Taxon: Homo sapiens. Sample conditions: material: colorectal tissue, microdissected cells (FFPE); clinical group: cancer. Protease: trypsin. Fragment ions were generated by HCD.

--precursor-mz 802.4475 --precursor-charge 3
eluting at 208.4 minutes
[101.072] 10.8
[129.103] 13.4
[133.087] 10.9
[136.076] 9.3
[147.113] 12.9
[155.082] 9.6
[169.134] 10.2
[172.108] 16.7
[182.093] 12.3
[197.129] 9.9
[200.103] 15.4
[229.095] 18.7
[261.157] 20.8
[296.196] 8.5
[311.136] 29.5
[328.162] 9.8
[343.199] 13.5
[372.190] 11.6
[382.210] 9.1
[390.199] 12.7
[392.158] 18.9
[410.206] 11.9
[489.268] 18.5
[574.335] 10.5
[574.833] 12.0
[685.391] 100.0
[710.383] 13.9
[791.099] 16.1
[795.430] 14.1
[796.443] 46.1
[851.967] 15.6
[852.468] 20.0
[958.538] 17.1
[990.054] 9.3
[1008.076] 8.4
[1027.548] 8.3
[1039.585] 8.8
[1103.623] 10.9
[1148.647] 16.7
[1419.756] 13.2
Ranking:
* QAQVQIRILDVNDNIPVVENK (prob. 0.90)
Precursor error: +5.5 ppm; Cleavages seen: 9 of 20; Protein: Desmoglein-2 (DSG2, Q14126); Protein positions: 255-275
Annotation: 101.07 -> a1, 129.10 -> y1-H2O, 147.11 -> y1, 169.13 -> int(PV-CO), 172.11 -> a2, 182.09 -> b2-H2O, 197.13 -> int(PV), 200.10 -> b2, 261.16 -> y2, 296.20 -> int(PVV), 311.14 -> b3-NH3, 328.16 -> b3, 343.20 -> y6 2+, 372.19 -> y3-H2O, 390.20 -> y3, 410.21 -> b4-NH3, 489.27 -> y4, 574.34 -> b10-H2O 2+, 574.83 -> b10-NH3 2+, 685.39 -> y6, 795.43 -> b14-H2O 2+, 796.44 -> precursor-H2O 3+, 851.97 -> b15-H2O 2+, 852.47 -> b15-NH3 2+, 990.05 -> y17 2+, 1027.55 -> y9, 1039.59 -> y18 2+, 1103.62 -> y19 2+, 1148.65 -> b10-NH3